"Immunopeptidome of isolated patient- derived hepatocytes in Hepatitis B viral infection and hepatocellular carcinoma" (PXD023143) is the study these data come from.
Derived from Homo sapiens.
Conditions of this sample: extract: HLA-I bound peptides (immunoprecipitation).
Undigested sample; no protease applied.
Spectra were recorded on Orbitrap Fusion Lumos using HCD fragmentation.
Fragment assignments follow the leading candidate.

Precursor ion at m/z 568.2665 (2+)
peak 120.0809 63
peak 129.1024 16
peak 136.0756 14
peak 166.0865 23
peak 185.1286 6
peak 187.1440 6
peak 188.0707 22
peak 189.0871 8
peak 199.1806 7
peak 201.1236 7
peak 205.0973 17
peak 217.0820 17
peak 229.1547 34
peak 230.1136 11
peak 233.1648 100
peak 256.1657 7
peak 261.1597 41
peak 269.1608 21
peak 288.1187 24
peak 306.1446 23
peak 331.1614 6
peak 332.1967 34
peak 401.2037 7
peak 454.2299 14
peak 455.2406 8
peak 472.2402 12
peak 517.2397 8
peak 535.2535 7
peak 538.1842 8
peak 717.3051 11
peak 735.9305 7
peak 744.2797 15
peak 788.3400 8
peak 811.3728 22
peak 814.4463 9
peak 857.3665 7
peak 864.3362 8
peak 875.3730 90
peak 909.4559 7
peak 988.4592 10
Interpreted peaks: 269.1608 = y2 +HL; 455.2406 = y3 +W; 717.3051 = y5 +M[Oxidation]D; 788.3400 = y6 +A; 875.3730 = y7 +S; 988.4592 = y8 +L; 261.1597 = b2 +FL; 811.3728 = y7-CH4SO; 857.3665 = y7-H2O; 233.1648 = a2; 201.1236 = internal-LS; 120.0809 = immonium F
Assignment: FLSAM[Oxidation]DWHL [very high, 99%]
Modifications: oxidation on M5; Theoretical neutral mass: 1134.5168 Da; Mass error: +1.4 ppm; Backbone bonds with an ion: 6 of 8; Source protein: Protein CNPPD1 (CNPPD1, Q9BV87); Position in protein: 166-174; Order not shown by the fragments: M5-D6, H8-L9